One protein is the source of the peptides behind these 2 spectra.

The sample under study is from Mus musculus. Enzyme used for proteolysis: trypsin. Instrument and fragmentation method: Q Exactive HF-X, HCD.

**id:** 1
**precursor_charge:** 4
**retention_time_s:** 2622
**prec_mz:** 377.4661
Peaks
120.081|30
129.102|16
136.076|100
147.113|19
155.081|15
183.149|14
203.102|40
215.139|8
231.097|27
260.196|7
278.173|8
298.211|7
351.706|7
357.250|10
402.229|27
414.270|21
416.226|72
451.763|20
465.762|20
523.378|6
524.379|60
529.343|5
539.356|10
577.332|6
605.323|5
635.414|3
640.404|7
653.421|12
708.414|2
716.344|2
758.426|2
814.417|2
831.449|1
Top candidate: LRREFEVYGPIK - near certain, 99%
What each peak is:
- Y immonium, 136.076
- b6(2+), 416.226
- F immonium, 120.081
- y4, 414.270
- b7(2+), 465.762
- y1, 147.113
- y1-H2O, 129.102
- internal GP, 155.081
- y3, 357.250
- b4(2+), 278.173
- b5(2+), 351.706
- y2, 260.196
- y5, 577.332
- b6-NH3, 814.417
- b6, 831.449

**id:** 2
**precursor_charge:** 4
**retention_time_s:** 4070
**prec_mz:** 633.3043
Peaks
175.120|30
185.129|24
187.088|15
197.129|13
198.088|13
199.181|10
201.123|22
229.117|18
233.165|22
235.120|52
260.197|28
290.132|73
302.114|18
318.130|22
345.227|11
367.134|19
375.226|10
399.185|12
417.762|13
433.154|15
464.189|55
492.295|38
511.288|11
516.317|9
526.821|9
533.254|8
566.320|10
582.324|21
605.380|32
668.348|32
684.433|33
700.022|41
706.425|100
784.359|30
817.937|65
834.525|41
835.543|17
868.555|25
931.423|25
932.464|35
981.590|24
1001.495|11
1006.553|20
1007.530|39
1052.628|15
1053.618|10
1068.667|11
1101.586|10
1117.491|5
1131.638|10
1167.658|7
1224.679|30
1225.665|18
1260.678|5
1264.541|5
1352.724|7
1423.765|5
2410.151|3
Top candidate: MWDPHNDPNAQGDAFKTLFVAR - near certain, 99%
What each peak is:
- y6, 706.425
- a2, 290.132
- y15(2+), 817.937
- internal DPHN, 464.189
- internal PH, 235.120
- y19(3+), 700.022
- y7, 834.525
- y4, 492.295
- y17(2+), 932.464
- y12-NH3(2+), 668.348
- y5, 605.380
- y1, 175.120
- y11, 1224.679
- y8, 981.590
- b2, 318.130
- internal HND, 367.134
- internal WD, 302.114
- y9, 1052.628
- b3, 433.154
- y7(2+), 417.762
- y3, 345.227
- y9(2+), 526.821
- y10, 1167.658
- y12, 1352.724
- y13, 1423.765

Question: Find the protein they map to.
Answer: U1 small nuclear ribonucleoprotein 70 kDa (Snrnp70, Q62376).

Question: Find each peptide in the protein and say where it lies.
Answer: MWDPHNDPNAQGDAFKTLFVAR (88-109), LRREFEVYGPIK (119-130).

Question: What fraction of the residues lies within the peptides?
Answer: The peptides include 34 of the 448 residues of the protein (8%).